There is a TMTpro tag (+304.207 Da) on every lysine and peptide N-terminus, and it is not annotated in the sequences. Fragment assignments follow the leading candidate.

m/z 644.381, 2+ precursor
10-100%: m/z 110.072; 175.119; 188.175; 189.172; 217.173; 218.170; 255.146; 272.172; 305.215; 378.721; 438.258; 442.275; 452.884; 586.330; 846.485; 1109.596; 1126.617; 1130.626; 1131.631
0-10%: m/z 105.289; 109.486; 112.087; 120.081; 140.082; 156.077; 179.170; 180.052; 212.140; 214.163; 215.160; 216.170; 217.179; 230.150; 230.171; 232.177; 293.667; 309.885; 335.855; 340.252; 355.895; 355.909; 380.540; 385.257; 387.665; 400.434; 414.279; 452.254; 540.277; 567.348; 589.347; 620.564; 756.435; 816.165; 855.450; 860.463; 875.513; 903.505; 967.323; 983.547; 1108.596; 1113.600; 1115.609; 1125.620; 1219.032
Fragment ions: y1 +R 175.12; y2 +P 272.17; y3 +L 385.26; y5 +GF 589.35; y8 +GSL 846.49; b1 +H 442.28; b3 +GS 586.33; b5 +LG 756.44; b5²⁺ 378.72; b6 +F 903.51; b6²⁺ 452.25; y2-NH3 255.15; a1 414.28; a6 875.51; imm(H) 110.07; imm(R-NH3) 112.09; imm(F) 120.08; whole tag 305.22
Interpretation: HGSLGFLPR
Probability correct: 99%
Other possibilities: -
Elemental formula: C53[13C]7H95N15[15N]2O14
Cleavages seen: 7 of 8
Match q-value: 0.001
Protein match: Large ribosomal subunit protein uL3 (Rpl3, P27659)
Protein positions: 11-19
Order not fixed by the main ion series: G2-S3

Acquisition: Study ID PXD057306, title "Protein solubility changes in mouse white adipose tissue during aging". In terms of species, the sample is from Mus musculus. The study examines how protein solubility (the insoluble proteome) changes in mouse white adipose tissue with aging. Soluble and insoluble tissue fractions were labeled with 18-plex TMT, pooled into one mix, and analyzed as a series of basic pH reverse phase fractions. Sample conditions: run type: fraction series; material: white adipose tissue; fraction: basic pH reverse phase fraction 40. Peptides were generated by digestion with trypsin. For these measurements the instrument was Q Exactive HF and fragmentation was done by HCD.